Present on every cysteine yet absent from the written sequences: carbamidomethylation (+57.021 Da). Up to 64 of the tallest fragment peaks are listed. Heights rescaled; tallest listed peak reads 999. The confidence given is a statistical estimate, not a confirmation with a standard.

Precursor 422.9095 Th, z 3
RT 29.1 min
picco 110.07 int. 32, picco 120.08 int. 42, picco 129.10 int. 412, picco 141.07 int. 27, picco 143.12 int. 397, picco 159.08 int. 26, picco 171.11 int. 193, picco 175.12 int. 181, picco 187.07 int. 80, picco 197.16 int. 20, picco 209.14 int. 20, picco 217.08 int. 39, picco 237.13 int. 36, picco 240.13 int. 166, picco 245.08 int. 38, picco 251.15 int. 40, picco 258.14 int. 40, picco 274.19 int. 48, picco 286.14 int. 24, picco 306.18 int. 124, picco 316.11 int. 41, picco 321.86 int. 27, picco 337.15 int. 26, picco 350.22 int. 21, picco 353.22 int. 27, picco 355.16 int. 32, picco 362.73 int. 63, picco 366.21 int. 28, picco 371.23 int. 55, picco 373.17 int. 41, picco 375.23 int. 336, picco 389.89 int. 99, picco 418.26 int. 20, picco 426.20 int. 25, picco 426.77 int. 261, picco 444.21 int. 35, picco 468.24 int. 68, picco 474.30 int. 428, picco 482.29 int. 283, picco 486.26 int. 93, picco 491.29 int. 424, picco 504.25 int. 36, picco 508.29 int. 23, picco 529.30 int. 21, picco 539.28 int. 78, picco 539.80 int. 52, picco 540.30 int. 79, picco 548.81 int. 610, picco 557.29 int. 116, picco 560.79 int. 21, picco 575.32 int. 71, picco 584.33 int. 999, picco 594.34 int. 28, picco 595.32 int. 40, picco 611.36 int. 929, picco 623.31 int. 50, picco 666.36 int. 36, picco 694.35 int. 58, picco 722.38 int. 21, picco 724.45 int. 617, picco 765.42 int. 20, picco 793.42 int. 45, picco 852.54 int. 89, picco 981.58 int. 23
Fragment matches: 175.12 y_1 +R | 274.19 y_2 +V | 375.23 y_3 +T | 474.30 y_4 +V | 611.36 y_5 +H | 306.18 y_5++ | 724.45 y_6 +L | 362.73 y_6++ | 852.54 y_7 +K | 426.77 y_7++ | 981.58 y_8 +E | 491.29 y_8++ | 548.81 y_9++ +D | 366.21 y_9+++ | 584.33 y_10++ +A | 389.89 y_10+++ | 171.11 b_2 +VA | 286.14 b_3 +D | 793.42 b_7 | 594.34 y_5-NH3 | 418.26 y_7-NH3++ | 482.29 y_8-H2O++ | 539.80 y_9-H2O++ | 540.30 y_9-NH3++ | 575.32 y_10-H2O++ | 143.12 a_2 | 258.14 a_3 | 765.42 a_7 | 159.08 int AD-CO | 187.07 int AD | 209.14 int HV-CO | 217.08 int DE-CO | 237.13 int HV | 245.08 int DE | 251.15 int LH | 316.11 int ADE | 350.22 int LHV | 353.22 int EKL-H2O | 355.16 int DEK-H2O | 371.23 int EKL | 373.17 int DEK | 444.21 int ADEK | 486.26 int DEKL | 508.29 int EKLH | 110.07 Imm-H
Ranked matches:
- VADEKLHVTVR (prob. 99%)
Molecular formula: C55H95N17O17; Calculated mass: 1265.7092 Da; Mass error: -2.0 ppm; Intensity explained: 85%; Protein match: Protein kinase C alpha type (PRKCA, P17252); Neutral mass: 1265.707 Da; Order not fixed by the main ion series: none

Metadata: The sample originates from Homo sapiens. The fragments were produced by HCD.